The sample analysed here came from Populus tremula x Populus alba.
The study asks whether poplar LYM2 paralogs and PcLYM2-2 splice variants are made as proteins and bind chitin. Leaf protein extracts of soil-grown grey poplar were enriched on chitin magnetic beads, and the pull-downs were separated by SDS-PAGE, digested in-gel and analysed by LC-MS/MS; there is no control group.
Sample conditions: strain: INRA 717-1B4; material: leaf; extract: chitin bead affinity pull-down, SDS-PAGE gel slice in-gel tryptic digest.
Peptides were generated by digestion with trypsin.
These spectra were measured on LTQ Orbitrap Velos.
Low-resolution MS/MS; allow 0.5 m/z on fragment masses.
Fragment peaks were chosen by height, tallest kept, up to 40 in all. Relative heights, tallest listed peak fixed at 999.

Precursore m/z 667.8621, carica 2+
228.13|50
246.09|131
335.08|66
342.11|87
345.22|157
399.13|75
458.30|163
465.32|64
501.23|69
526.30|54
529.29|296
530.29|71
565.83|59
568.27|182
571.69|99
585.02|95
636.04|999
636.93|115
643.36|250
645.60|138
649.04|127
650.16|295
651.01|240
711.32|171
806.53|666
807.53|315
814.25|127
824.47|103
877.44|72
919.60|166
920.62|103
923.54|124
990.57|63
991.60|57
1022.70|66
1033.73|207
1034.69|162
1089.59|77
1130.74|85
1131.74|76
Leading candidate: [+57.0215]-M[+15.9949]PNIYNALVVK - probable, 90%
Formula: C60H99N15O17S | Error: +2.4 ppm | Explained intensity: 50% | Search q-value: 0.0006 | Observed mass: 1333.710 Da
Matched peaks:
mz,ion
246.09,y2 +VK
345.22,y3 +V
458.30,y4 +L
643.36,y6 +NA
806.53,y7 +Y
919.60,y8 +I
1033.73,y9 +N
1130.74,y10 +P
565.83,y10^2
877.44,b7
990.57,b8 +L
1089.59,b9 +V
228.13,y2-H2O
399.13,b3-NH3
501.23,a4
529.29,b4 or y5
807.53,y7 iso1
920.62,y8 iso1
1034.69,y9 iso1
1131.74,y10 iso1